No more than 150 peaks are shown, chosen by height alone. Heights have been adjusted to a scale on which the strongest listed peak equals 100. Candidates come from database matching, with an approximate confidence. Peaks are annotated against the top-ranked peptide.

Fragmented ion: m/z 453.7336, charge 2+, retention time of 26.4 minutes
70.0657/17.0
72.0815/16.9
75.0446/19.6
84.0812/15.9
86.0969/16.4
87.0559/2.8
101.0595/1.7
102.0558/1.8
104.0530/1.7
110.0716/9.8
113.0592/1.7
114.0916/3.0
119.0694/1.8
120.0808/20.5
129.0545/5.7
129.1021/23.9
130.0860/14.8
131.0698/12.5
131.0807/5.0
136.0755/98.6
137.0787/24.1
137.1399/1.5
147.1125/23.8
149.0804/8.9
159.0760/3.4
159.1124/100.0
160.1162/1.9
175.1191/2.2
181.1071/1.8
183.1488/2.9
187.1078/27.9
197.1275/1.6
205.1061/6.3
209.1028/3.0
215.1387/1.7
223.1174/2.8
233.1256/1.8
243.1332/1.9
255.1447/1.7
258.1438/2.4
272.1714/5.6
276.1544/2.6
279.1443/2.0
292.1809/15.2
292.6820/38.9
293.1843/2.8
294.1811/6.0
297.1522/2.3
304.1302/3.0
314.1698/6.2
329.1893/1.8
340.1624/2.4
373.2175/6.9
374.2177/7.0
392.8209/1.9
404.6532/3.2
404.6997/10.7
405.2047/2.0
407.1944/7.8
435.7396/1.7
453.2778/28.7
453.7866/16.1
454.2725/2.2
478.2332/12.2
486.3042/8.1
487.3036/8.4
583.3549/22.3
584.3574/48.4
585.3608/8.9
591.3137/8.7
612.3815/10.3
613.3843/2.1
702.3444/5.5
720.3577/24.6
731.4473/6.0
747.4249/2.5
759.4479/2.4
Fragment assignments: 147.1125 = y1 +K; 276.1544 = y2 +E; 407.1944 = y3 +M; 478.2332 = y4 +A; 591.3137 = y5 +I; 720.3577 = y6 +E; 187.1078 = b2 +SV; 129.1021 = y1-H2O; 130.0860 = y1-NH3; 258.1438 = y2-H2O; 702.3444 = y6-H2O; 159.1124 = a2; 314.1698 = int EIA; 72.0815 = imm(V); 84.0812 = imm(K-NH3); 86.0969 = imm(L/I); 102.0558 = imm(E); 104.0530 = imm(M); 160.1162 = a2 isotope
Proposed sequence: SVEIAMEK
Estimated probability: 0.99
Mass error: -0.2 ppm
Cleavages seen: 6 of 7
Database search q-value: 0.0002
Protein: General negative regulator of transcription subunit 3 (NOT3, P06102)
Position in protein: 83-90
Neutral mass: 905.453 Da
Order not fixed by the main ion series: S1-V2

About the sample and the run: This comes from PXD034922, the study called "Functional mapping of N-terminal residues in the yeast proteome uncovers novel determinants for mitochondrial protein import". The sample analysed here came from Saccharomyces cerevisiae. IgG affinity purification of protein A-tagged NAT subunits with ribosomes; overnight trypsin digestion; nanoLC C18 50 cm column, 98 min gradient; Q Exactive Plus, positive mode, Top20 data-dependent HCD. Experimental condition: strain: BY4741; material: cells; genotype: MAK3-protein A tagged; treatment: bait Mak3p (NatC); extract: IgG affinity purification of translating ribosomes (sel-TRAP). Protein cleavage by trypsin. MS2 fragmentation method: HCD.